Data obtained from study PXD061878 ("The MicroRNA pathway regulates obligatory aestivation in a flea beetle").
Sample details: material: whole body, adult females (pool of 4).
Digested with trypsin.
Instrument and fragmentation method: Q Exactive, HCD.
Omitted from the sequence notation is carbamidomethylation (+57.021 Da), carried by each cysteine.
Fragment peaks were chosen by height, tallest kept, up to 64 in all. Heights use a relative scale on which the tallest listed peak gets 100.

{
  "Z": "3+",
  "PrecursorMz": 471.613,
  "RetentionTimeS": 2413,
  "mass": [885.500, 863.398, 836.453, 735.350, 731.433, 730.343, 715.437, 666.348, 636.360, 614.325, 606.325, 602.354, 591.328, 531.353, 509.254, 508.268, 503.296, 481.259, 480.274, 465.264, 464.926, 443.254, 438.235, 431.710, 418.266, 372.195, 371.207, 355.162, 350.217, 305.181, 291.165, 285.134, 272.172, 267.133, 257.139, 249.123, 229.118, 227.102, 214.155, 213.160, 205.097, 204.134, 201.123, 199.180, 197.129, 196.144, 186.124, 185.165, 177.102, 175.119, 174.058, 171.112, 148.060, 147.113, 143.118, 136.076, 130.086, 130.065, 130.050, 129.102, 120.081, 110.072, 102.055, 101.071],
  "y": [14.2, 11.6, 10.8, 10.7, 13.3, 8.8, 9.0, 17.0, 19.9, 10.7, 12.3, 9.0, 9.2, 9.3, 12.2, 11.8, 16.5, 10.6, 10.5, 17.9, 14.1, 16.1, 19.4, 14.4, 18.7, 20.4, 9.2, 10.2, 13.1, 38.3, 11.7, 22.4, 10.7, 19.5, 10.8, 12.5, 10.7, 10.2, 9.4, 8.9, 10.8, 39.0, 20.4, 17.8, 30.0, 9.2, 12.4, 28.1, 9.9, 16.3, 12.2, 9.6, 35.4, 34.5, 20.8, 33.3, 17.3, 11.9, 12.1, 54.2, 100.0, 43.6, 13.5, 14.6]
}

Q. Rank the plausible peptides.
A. {"KVHLVGIDIFSGK": "confident"}

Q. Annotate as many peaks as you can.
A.
110.07	immonium H
120.08	immonium F
129.10	y1-18
130.09	y1-17
147.11	y1
186.12	y2-18
204.13	y2
291.17	y3
350.22	int VHL
438.24	y4
666.35	y6
836.45	y8

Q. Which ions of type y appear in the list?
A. y1, y2, y3, y4, y6 and y8.

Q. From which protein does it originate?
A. Eukaryotic translation initiation factor 5A (PSYICH_LOCUS9746, A0A9P0GHB2), residues 58 to 70.